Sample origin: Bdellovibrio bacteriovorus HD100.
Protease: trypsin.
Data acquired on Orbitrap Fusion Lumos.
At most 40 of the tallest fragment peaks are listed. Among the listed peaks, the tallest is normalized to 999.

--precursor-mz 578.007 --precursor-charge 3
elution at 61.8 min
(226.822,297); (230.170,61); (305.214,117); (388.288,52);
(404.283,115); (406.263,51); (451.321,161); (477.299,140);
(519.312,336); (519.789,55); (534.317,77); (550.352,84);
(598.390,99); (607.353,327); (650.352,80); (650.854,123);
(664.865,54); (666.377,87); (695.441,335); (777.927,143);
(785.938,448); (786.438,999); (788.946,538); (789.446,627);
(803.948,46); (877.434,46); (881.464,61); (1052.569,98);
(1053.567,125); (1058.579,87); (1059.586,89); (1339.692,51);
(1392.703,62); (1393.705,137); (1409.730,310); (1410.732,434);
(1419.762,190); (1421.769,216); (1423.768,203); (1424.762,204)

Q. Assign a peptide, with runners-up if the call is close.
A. (tmtpro)-VDFSQRPFK(tmtpro) 0.99

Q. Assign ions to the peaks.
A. y1 451.321, y2 598.390, y3 695.441, y7^2 607.353, y8^2 664.865, b1 404.283, b2 519.312, b3 666.377, b5 881.464, intact tag 305.214

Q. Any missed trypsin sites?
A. None.

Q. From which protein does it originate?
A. Thioredoxin reductase (trxB, Q6MQT7), residues 89 to 97.